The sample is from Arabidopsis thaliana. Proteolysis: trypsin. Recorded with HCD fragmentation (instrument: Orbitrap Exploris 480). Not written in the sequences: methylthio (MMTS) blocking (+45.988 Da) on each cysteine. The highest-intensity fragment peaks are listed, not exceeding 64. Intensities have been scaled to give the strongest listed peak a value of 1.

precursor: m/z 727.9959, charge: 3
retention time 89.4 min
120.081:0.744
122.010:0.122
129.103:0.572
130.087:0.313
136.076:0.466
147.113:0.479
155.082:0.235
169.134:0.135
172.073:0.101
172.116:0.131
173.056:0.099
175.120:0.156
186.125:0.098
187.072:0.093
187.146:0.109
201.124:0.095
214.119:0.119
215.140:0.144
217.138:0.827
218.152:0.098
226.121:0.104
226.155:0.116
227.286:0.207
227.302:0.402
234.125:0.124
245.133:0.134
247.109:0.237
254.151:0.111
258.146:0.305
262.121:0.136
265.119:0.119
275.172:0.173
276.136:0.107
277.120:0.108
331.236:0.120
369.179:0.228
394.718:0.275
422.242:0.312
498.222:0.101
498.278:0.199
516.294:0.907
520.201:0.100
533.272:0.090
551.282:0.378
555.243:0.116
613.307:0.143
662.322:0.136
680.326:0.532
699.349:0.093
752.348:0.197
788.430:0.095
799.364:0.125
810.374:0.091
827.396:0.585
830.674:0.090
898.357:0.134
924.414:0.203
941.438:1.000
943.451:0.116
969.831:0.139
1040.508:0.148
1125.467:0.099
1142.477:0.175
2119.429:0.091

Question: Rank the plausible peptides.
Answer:
- MIGPVDADGDGNVNFEEFQK (confident, 99%)

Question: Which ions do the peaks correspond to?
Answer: {"147.11": "y1", "275.17": "y2", "422.24": "y3", "551.28": "y4", "680.33": "y5", "827.40": "y6", "941.44": "y7", "1040.51": "y8", "245.13": "b2", "498.28": "b5", "613.31": "b6", "799.36": "b8", "1142.48": "b12", "129.10": "y1-H2O", "130.09": "y1-NH3", "258.15": "y2-NH3", "533.27": "y4-H2O", "662.32": "y5-H2O", "810.37": "y6-NH3", "924.41": "y7-NH3", "217.14": "a2", "155.08": "int(GP)", "172.07": "int(GN)", "173.06": "int(DG)", "186.13": "int(NV-CO)", "187.07": "int(DA)", "214.12": "int(NV)", "234.13": "int(NF-CO)", "254.15": "int(GPV)", "262.12": "int(NF)", "276.14": "int(FQ)", "277.12": "int(FE)", "369.18": "int(GPVD)", "498.22": "int(PVDAD)", "555.24": "int(PVDADG)", "120.08": "immonium F"}

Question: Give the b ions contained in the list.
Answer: b2, b5, b6, b8 and b12.

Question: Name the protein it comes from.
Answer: Probable calcium-binding protein CML27 (CML27, Q9LE22), residues 132 to 151.